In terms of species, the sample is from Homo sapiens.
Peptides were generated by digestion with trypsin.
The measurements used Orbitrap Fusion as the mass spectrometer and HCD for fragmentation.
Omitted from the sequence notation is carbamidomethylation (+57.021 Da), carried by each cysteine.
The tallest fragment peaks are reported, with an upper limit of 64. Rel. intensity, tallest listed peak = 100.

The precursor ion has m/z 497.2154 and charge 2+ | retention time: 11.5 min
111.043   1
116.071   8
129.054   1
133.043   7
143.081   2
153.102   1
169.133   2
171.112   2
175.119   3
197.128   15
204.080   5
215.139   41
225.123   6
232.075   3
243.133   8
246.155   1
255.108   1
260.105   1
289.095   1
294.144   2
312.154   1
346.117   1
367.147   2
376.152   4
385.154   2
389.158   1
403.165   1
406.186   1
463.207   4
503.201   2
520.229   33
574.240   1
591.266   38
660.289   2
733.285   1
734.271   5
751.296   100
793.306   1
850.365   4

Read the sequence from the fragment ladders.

The precursor sits at m/z 497.2154 with charge 2+, so the neutral mass is 992.416 Da.

y series, C-terminal end first, starting from the mass of water plus a proton (19.018):
y1 175.119: +156.101 = R
y2 246.155: +71.036 = A
y3 406.186: +160.031 = C(+57.02)
y4 463.207: +57.021 = G
y5 520.229: +57.022 = G
y6 591.266: +71.037 = A
y7 751.296: +160.030 = C(+57.02)
y8 850.365: +99.069 = V
Step from the last y ion to MH+: 143.06 = T with the terminal +42.01

From the N-terminus, the b series, with one proton (1.007) as its origin:
b2 243.133: +242.126 = maybe E + L/I, or K + N; order not shown
b3 403.165: +160.032 = C(+57.02)

Result: [Acetyl]-TVCAGGCAR, 992.417 Da (calculated).

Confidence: 85%
Marked peaks: {"y_1": 175.119, "y_2": 246.155, "y_3": 406.186, "y_4": 463.207, "y_5": 520.229, "y_6": 591.266, "y_7": 751.296, "y_7++": 376.152, "y_8": 850.365, "b_2": 243.133, "b_3": 403.165, "y_3-NH3": 389.158, "y_5-NH3": 503.201, "y_6-NH3": 574.240, "y_7-NH3": 734.271, "b_2-H2O": 225.123, "b_3-H2O": 385.154, "a_1": 116.071, "a_2": 215.139, "internal-CA-CO": 204.080, "internal-CA": 232.075, "internal-VC": 260.105, "internal-CAG": 289.095, "internal-CAGG": 346.117, "immonium C(cam)": 133.043}